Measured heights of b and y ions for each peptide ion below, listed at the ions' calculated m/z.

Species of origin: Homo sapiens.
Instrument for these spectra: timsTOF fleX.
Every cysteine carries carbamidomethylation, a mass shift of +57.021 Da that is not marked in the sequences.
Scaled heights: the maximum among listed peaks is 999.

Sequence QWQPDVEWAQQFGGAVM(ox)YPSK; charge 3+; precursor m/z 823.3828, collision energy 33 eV
• 315.145 — 817 [b2];
• 443.204 — 634 [b3];
• 600.790 — 561 [y11^2];
• 641.296 — 536 [y5];
• 655.283 — 938 [b5];
• 664.819 — 817 [y12^2];
• 740.365 — 951 [y6];
• 754.352 — 634 [b6];
• 793.377 — 719 [y14^2];
• 883.394 — 268 [b7];
• 925.445 — 999 [y9];
• 1013.472 — 609 [y18^2];
• 1069.474 — 134 [b8];
• 1072.513 — 597 [y10];
• 1140.511 — 524 [b9];
• 1200.572 — 256 [y11];
• 1396.628 — 427 [b11]

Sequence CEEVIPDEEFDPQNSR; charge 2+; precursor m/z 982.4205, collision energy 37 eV
• 290.081 — 500 [b2];
• 419.123 — 460 [b3];
• 518.192 — 500 [b4];
• 601.305 — 855 [y5];
• 631.276 — 697 [b5];
• 728.328 — 880 [b6];
• 972.398 — 999 [b8];
• 1333.566 — 592 [y11];
• 1363.536 — 710 [b11]

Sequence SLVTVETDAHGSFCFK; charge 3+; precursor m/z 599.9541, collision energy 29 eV
• 294.181 — 427 [y2];
• 300.192 — 699 [b3];
• 301.144 — 654 [y4^2];
• 401.239 — 472 [b4];
• 585.256 — 463 [y10^2];
• 601.280 — 327 [y4];
• 649.777 — 372 [y11^2];
• 699.311 — 818 [y12^2];
• 745.334 — 436 [y6];
• 749.835 — 954 [y13^2];
• 799.369 — 999 [y14^2];
• 882.393 — 427 [y7];
• 953.430 — 409 [y8];
• 1068.457 — 173 [y9];
• 1169.504 — 390 [y10]

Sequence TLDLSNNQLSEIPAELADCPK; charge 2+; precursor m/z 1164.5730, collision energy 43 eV
• 519.223 — 749 [y4];
• 703.344 — 599 [y6];
• 758.368 — 882 [b7];
• 832.387 — 999 [y7];
• 999.511 — 949 [b9];
• 1000.477 — 500 [y9];
• 1215.585 — 416 [b11];
• 1328.669 — 749 [b12];
• 1329.635 — 483 [y12]

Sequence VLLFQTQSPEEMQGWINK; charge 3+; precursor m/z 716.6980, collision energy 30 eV
• 326.244 — 457 [b3];
• 373.203 — 748 [y6^2];
• 374.240 — 271 [y3];
• 503.245 — 66 [y8^2];
• 560.319 — 66 [y4];
• 601.371 — 251 [b5];
• 616.292 — 655 [y10^2];
• 617.341 — 999 [y5];
• 659.808 — 404 [y11^2];
• 702.419 — 344 [b6];
• 745.399 — 284 [y6];
• 774.362 — 390 [y13^2];
• 830.477 — 284 [b7];
• 876.440 — 463 [y7];
• 911.925 — 370 [y15^2];
• 917.509 — 146 [b8];
• 968.467 — 377 [y16^2];
• 1005.482 — 437 [y8];
• 1025.009 — 496 [y17^2];
• 1134.525 — 60 [y9];
• 1231.578 — 331 [y10];
• 1272.647 — 251 [b11];
• 1318.610 — 79 [y11]